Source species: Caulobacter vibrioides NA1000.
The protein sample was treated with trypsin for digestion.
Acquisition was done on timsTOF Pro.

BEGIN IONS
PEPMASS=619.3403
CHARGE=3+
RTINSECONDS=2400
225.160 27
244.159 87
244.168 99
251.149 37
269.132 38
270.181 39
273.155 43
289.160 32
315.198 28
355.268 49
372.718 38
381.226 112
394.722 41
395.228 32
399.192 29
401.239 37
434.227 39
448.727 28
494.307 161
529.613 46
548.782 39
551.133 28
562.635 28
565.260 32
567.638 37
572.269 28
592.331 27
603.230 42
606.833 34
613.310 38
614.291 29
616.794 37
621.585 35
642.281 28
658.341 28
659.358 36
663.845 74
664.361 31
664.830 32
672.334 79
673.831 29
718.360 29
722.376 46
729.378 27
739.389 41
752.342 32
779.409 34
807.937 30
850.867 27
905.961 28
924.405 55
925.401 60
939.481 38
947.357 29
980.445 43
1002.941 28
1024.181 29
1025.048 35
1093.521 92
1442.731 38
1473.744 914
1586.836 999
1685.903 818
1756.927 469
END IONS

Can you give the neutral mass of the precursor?
1854.999 Da = 3 × (m/z − 1.00728).

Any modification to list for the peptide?
Nope.

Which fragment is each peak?
244.168	y2
251.149	int LH
270.181	b3
381.226	y3
401.239	b7²⁺
494.307	y4
529.613	y13³⁺
663.845	y11²⁺
1473.744	y12
1586.836	y13
1685.903	y14
1756.927	y15

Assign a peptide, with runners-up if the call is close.
1. VAVLFDRFEGLDLHPK (very strong)